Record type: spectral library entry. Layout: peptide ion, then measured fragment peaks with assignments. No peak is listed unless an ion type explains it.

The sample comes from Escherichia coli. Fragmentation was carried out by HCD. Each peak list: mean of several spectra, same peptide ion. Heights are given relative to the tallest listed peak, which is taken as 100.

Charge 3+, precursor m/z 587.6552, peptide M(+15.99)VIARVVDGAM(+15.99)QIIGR
101.072 15 imm Q
175.120 56 y1
232.141 51 y2
244.094 14 int. DGA
247.111 20 b2
314.171 12 int. VVD
343.162 10 int. VDGA
345.225 38 y3
367.199 14 y6 2+
458.308 17 y4
578.813 12 y11-H2O 2+
669.398 11 y6-CH4SO
733.403 10 y6
765.410 11 b14 2+
797.455 20 y8-CH4SO
861.464 29 y8
912.488 73 y9-CH4SO
976.485 100 y9
Confidence in the match: very strong, 99%

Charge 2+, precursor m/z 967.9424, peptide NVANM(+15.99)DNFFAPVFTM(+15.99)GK
147.113 5 y1
169.097 6 int. AP
186.124 53 a2
204.134 17 y2
214.119 44 b2
262.086 11 int. NM(+15.99)
285.156 17 b3
287.172 6 y3-CH4SO
333.123 5 int. ANM(+15.99)
351.170 17 y3
388.217 6 y4-CH4SO
399.199 5 b4
452.216 29 y4
491.161 3 int. NM(+15.99)DN
535.287 16 y5-CH4SO
599.286 27 y5
731.411 45 y7-CH4SO
758.284 3 b7-NH3
777.391 6 y7-H2O
795.407 100 y7
802.448 28 y8-CH4SO
866.445 40 y8
949.515 19 y9-CH4SO
1013.508 35 y9
1210.625 3 y11-CH4SO
1325.653 5 y12-CH4SO
1389.650 4 y12
1586.712 3 y14-CH4SO
Confidence in the match: very strong, 99%

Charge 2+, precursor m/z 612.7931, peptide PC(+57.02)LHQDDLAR
101.071 5 imm Q
110.071 100 imm H
112.087 8 imm R-NH3
133.043 9 imm C(cam)
158.092 12 y1-NH3
175.119 57 y1
223.155 6 int. LH-CO
229.130 8 y2-NH3
230.096 41 a2
246.156 8 y2
251.150 12 int. LH
258.090 74 b2
266.125 10 int. HQ
359.119 5 int. QDD
359.240 43 y3
371.174 17 b3
411.181 7 int. C(+57.02)LH
427.709 30 y7 2+
433.676 5 b7 2+
474.267 27 y4
480.238 7 a4
484.251 5 y8 2+
496.178 7 int. HQDD
508.233 6 b4
555.755 5 y9-NH3 2+
564.267 20 y9 2+
589.295 21 y5
604.281 4 parent-NH3 2+
699.341 7 y6-H2O
700.328 10 y6-NH3
717.352 41 y6
837.382 4 y7-NH3
854.411 48 y7
866.343 6 b7
967.495 25 y8
1127.525 8 y9
Confidence in the match: very strong, 99%

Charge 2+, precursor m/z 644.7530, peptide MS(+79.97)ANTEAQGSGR
175.119 10 y1
232.141 9 y2
319.173 10 y3
376.194 60 y4
451.210 17 y9-H2O 2+
451.706 7 y9-NH3 2+
504.253 41 y5
530.245 6 y11-H3PO4 2+
575.290 100 y6
686.320 7 y7-H2O
704.333 58 y7
805.381 61 y8
901.411 8 y9-H2O
902.397 22 y9-NH3
919.424 71 y9
Confidence in the match: very strong, 99%